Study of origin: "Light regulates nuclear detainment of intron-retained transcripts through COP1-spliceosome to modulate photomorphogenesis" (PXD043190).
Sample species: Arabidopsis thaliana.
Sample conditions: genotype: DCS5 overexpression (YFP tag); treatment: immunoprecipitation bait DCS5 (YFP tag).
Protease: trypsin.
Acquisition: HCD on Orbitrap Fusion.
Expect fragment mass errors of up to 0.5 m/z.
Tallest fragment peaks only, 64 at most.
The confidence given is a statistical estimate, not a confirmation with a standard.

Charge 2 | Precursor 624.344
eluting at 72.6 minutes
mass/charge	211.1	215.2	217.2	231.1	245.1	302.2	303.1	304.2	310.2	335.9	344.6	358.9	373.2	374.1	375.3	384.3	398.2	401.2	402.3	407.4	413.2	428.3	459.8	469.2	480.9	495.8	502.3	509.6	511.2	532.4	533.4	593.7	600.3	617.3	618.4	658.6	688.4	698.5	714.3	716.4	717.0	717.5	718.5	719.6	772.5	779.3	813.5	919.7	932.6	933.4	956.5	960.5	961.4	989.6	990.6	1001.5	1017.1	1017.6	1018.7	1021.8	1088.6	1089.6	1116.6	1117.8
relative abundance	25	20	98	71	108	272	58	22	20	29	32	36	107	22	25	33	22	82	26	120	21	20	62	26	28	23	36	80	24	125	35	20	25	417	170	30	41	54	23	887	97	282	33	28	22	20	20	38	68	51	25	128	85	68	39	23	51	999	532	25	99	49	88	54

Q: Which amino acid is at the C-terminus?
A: L/I = leucine or isoleucine.

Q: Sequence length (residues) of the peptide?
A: Peptide length = 11 residues.

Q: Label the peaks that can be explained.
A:
y2: 231.1
a3: 373.2
b3-NH3: 384.3
b3: 401.2
b3 isotope: 402.3
b7 2+: 407.4
b4: 502.3
y5: 532.4
y5 isotope: 533.4
b5-NH3: 600.3
b5: 617.3
b5 isotope: 618.4
a6: 688.4
b6: 716.4
b7: 813.5
b8: 960.5
b8 isotope: 961.4
b9: 1017.6
b9 isotope: 1018.7
a10: 1088.6
b10: 1116.6
b10 isotope: 1117.8

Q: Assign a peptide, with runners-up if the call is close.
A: RLMTDVPFGVL
Confidence: secure, 99%

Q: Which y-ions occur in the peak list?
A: y2 and y5.

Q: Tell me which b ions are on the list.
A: b3, b4, b5, b6, b7, b8, b9 and b10.